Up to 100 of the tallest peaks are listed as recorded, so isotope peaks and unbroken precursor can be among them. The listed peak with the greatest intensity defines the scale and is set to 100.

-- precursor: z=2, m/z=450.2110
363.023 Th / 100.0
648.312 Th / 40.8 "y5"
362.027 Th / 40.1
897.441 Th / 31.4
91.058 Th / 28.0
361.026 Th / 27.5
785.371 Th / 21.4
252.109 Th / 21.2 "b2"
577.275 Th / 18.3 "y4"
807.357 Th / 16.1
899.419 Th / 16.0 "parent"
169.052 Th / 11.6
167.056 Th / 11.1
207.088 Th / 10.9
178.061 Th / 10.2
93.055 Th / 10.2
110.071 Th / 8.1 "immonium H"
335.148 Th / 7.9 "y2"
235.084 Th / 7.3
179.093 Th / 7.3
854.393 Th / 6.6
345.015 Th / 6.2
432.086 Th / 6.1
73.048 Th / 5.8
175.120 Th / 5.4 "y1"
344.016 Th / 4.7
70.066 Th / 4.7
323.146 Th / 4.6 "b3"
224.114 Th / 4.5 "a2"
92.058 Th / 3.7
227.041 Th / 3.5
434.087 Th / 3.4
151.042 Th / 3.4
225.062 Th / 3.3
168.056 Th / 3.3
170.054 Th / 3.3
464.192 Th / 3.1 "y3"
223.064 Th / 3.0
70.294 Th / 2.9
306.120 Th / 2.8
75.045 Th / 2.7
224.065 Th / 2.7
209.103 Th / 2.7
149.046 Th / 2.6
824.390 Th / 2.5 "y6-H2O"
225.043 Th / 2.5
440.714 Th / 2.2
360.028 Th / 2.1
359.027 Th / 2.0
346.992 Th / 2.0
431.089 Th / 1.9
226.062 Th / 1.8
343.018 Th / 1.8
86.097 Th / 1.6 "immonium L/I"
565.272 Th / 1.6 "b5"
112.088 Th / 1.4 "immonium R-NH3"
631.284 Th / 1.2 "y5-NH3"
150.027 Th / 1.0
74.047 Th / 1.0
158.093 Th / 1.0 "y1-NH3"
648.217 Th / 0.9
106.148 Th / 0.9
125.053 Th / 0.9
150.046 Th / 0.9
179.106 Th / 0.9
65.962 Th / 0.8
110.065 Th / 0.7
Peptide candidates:
* GH[+57.0215]ALEC[+57.0215]R, probability 70%
* [+57.0215]-GHALEC[+57.0215]R, probability 20%
These differ only in where the modification sits.
Protein match: Biotin carboxylase (accC, P37798)
Location: 332-338
Protein's organism: Pseudomonas aeruginosa
Precursor neutral mass: 898.407 Da

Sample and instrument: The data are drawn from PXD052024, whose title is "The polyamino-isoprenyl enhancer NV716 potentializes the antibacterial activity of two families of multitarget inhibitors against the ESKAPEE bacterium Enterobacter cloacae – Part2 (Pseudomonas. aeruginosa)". The sample analysed here came from Pseudomonas aeruginosa BWHPSA046. Cleaved with trypsin. Mass spectrometer: Q Exactive Plus. The software merged each recognised isotope cluster into one peak at charge 1.